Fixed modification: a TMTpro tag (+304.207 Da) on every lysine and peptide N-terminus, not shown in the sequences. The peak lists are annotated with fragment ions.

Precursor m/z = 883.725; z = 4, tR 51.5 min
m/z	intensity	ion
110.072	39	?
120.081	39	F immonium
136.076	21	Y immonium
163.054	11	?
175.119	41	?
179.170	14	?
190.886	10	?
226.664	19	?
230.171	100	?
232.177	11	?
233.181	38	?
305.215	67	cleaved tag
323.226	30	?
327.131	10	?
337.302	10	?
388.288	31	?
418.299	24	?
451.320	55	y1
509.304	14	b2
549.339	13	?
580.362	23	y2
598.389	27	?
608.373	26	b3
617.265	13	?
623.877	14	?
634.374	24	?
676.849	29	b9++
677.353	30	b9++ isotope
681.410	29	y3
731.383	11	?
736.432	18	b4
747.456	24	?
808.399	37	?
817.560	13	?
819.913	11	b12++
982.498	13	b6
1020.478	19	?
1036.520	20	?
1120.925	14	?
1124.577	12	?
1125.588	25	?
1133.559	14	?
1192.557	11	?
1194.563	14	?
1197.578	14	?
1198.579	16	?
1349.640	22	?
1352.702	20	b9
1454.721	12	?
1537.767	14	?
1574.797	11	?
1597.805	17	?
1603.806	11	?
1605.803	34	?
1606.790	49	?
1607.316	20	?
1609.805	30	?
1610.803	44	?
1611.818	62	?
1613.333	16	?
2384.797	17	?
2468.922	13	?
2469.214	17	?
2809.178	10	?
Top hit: FGVQMDRVDQSAVGFEYQGKTEK
Assignment confidence: 90%
Formula: C138[13C]21H250N34[15N]6O47S
Theoretical neutral mass: 3530.8649 Da
Share of listed intensity explained: 26%
Backbone bonds with an ion: 9 of 22
Protein: Src substrate cortactin (CTTN, Q14247)
Measured neutral mass: 3530.871 Da

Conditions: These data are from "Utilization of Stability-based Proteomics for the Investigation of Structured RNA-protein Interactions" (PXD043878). Organism: Homo sapiens. The sample: strain: LNCaP; material: nuclear lysate. Peptides were produced with trypsin as the protease. The spectra come from Orbitrap Exploris 480, and fragmentation was by HCD.